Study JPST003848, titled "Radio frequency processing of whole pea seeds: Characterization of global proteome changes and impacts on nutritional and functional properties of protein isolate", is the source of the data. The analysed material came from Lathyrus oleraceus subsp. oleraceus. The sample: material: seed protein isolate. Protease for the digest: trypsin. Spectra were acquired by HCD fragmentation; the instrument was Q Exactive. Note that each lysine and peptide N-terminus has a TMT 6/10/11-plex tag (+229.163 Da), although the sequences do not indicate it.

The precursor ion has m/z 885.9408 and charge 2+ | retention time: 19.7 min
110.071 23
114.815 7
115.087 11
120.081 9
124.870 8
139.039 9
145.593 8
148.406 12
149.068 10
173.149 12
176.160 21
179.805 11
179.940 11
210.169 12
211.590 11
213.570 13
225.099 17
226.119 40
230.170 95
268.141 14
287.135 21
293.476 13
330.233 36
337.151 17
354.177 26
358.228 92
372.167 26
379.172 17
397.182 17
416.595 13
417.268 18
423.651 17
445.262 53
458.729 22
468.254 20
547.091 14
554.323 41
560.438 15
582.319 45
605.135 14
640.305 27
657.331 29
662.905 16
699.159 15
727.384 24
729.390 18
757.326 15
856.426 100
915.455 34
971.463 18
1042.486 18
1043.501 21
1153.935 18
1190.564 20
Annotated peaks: 657.331 y5+; 856.426 y7+; 971.463 y8+; 1042.486 y9+; 358.228 b1+; 445.262 b2+; 582.319 b3+; 729.390 b4+; 915.455 b6+; 287.135 y2-NH3+; 640.305 y5-NH3+; 330.233 a1+; 417.268 a2+; 554.323 a3+; 225.099 int(SH); 226.119 int(QP); 354.177 int(QPQ); 372.167 int(SHF); 110.071 H immonium; 120.081 F immonium; 230.170 intact tag
Candidate: QSHFADAQPQQRE 99%
Formula: C72[13C]4H116N23[15N]O25 | Explained intensity: 62% | Backbone bonds with an ion: 7 of 12 | Measured neutral mass: 1769.867 Da | Specificity: one end was not made by the enzyme